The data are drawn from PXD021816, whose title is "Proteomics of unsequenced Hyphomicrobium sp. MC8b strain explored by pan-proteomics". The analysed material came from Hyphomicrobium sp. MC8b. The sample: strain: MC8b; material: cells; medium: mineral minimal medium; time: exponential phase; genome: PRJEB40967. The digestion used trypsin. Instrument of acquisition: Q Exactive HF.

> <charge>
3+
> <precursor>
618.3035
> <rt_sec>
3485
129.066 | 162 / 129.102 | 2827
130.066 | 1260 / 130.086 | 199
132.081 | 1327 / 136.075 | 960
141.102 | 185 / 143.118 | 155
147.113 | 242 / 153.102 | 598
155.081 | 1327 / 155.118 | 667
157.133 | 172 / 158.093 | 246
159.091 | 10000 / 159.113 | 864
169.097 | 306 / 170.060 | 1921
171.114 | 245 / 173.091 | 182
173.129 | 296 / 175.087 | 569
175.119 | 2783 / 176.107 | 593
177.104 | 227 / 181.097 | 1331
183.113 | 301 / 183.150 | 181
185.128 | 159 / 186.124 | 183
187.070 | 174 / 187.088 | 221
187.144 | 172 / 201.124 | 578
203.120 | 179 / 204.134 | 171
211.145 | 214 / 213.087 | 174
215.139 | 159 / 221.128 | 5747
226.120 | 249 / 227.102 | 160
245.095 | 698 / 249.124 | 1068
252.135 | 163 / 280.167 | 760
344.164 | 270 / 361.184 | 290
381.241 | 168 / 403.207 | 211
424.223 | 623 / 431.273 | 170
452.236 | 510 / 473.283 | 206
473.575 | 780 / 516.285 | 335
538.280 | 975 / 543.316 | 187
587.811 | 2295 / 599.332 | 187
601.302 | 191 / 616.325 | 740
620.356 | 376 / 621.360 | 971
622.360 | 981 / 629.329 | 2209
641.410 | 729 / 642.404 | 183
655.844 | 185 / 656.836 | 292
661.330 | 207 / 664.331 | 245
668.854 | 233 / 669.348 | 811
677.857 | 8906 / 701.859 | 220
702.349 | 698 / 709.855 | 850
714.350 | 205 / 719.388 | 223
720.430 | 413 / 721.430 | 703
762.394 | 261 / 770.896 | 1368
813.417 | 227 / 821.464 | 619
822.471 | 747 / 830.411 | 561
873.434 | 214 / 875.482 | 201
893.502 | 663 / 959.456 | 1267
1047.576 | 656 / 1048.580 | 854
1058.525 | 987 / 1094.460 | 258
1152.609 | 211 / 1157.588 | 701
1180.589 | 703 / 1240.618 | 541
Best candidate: TFWPM[Oxidation]VVEQTTRGER
Confidence: 95%
Not ruled out: none
Mods: oxidation on M5
Formula: C81H125N23O25S
Matched intensity: 54%
Fragment annotation: y1 = 175.12 | y3 = 361.18 | y3++ = 181.10 | y6 = 719.39 | y7++ = 424.22 | y9++ = 538.28 | y10++ = 587.81 | y11++ = 661.33 | y12++ = 709.86 | y12+++ = 473.58 | b2 = 249.12 | y1-NH3 = 158.09 | y5-NH3 = 601.30 | y6-NH3 = 702.35 | y7-NH3 = 830.41 | y8-NH3 = 959.46 | y9-NH3 = 1058.53 | y10-NH3 = 1157.59 | y11-CH4SO++ = 629.33 | y12-CH4SO++ = 677.86 | a2 = 221.13 | PM[Oxidation]V internal = 344.16 | imm(W) = 159.09